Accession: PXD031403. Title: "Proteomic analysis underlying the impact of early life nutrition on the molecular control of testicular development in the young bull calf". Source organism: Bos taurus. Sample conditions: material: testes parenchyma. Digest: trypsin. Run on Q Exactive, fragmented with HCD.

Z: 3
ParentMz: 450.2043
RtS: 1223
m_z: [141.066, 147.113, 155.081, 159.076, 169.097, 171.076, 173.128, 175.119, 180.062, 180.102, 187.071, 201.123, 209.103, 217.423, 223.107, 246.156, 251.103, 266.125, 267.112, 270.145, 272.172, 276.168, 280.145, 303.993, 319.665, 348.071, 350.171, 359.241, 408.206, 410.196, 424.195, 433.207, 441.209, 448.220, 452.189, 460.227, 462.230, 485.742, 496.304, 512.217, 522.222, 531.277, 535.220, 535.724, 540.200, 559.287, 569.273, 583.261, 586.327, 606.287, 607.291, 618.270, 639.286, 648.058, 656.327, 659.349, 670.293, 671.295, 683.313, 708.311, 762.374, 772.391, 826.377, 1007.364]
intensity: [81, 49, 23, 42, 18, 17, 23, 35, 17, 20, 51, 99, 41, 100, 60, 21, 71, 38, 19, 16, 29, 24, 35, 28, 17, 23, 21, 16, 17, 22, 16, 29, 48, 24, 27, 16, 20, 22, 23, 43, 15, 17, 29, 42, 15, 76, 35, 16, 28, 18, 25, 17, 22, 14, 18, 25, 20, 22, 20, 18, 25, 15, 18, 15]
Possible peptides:
1) ADAGHAGVSASM(ox)MK | possible
2) ADAGHAGVSASMM(ox)K | possible
The fragments leave the site open.
Protein match: Spindlin 1 (SPIN1, E1BD88)
Fragment assignments for the leading candidate: y1 (147.11); y4 (512.22); y5 (583.26); y6 (670.29); y8 (826.38); y13++ (639.29); b2 (187.07); b5 (452.19); y4-CH4SO (448.22); y6-CH4SO (606.29); b10-H2O++ (410.20); a2 (159.08); a5 (424.20)